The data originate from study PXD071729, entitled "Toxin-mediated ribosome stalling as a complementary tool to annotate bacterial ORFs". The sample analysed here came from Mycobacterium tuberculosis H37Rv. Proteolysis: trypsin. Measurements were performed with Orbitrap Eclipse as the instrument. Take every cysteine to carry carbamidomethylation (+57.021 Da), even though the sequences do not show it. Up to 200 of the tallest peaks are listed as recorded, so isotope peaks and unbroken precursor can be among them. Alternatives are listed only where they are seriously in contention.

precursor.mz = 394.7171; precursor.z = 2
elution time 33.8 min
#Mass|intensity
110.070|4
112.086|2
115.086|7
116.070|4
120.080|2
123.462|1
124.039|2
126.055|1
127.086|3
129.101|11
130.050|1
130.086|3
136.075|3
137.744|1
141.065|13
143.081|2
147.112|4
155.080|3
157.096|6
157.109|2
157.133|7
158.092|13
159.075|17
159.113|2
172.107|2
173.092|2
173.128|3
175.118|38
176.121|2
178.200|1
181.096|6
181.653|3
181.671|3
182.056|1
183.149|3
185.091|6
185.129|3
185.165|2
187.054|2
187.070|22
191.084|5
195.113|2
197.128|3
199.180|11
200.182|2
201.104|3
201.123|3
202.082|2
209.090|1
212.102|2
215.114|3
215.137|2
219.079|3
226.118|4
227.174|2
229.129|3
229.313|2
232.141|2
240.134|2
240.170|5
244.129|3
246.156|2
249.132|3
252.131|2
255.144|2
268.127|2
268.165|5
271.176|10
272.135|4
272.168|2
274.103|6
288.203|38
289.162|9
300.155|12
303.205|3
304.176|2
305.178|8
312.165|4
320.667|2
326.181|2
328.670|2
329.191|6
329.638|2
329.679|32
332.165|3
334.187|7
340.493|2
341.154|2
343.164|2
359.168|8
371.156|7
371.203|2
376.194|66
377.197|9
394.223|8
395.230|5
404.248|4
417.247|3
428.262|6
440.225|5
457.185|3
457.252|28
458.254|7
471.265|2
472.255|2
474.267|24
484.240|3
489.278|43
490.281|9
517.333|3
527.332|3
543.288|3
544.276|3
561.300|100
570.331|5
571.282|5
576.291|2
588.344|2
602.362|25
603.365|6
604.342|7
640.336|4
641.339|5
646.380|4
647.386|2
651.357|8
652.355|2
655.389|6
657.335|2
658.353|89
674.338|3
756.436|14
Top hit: GELISGGR, confident
Modifications: none | Theoretical neutral mass: 787.4188 Da | Mass error: +1.1 ppm | Cleavages seen: 6 of 7 | From protein: Possible acyl-CoA dehydrogenase FadE36 (fadE36, O69727) | Residues: 32-39 | Organism: Mycobacterium tuberculosis | Measured neutral mass: 787.420 Da | Residues whose order the peaks leave open: G1-E2
Fragment assignments: 175.118 -> y1; 232.141 -> y2; 289.162 -> y3; 376.194 -> y4; 489.278 -> y5; 602.362 -> y6; 187.070 -> b2; 300.155 -> b3; 157.109 -> y1-H2O; 158.092 -> y1-NH3; 215.114 -> y2-NH3; 272.135 -> y3-NH3; 359.168 -> y4-NH3; 471.265 -> y5-H2O; 472.255 -> y5-NH3; 159.075 -> a2; 202.082 -> int. SGG; 112.086 -> immonium R-NH3; 176.121 -> y1 M+1; 377.197 -> y4 M+1; 490.281 -> y5 M+1; 603.365 -> y6 M+1
Another precursor seems to contribute: AAELTGVK/2 at m/z 394.73, with 143.081 -> b2; 147.112 -> y1; 303.205 -> y3; 404.248 -> y4; 517.333 -> y5; 646.380 -> y6